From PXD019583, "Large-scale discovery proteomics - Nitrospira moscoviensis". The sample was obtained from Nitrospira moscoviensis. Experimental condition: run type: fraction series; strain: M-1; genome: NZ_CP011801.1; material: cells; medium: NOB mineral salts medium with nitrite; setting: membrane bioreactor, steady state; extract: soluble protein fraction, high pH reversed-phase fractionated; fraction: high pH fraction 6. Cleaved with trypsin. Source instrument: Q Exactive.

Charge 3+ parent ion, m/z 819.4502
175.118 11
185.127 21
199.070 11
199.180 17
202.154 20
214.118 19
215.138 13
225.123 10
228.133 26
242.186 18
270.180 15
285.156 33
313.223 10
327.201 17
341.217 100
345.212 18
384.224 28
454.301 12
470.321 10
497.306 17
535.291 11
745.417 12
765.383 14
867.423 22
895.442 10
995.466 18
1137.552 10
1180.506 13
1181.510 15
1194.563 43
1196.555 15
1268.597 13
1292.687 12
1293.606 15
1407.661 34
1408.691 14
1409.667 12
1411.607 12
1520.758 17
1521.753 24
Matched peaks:
535.291 y4
765.383 y6 +TE
995.466 y8 +TE
1137.552 y10 +AA
1194.563 y11 +G
1407.661 y13 +NV
1520.758 y14 +I
185.127 b2 +LA
341.217 b3 +K[+27.9949]
454.301 b4 +I
313.223 a3
214.118 int. VGG
228.133 int. GVA
270.180 int. IVG
285.156 int. GGVA
327.201 int. VIN
384.224 int. INVG
1521.753 y14 M+1
ID: LAK[+27.9949]IVGGVAVINVGAATETEMKEK - possible
Precursor neutral mass: 2455.329 Da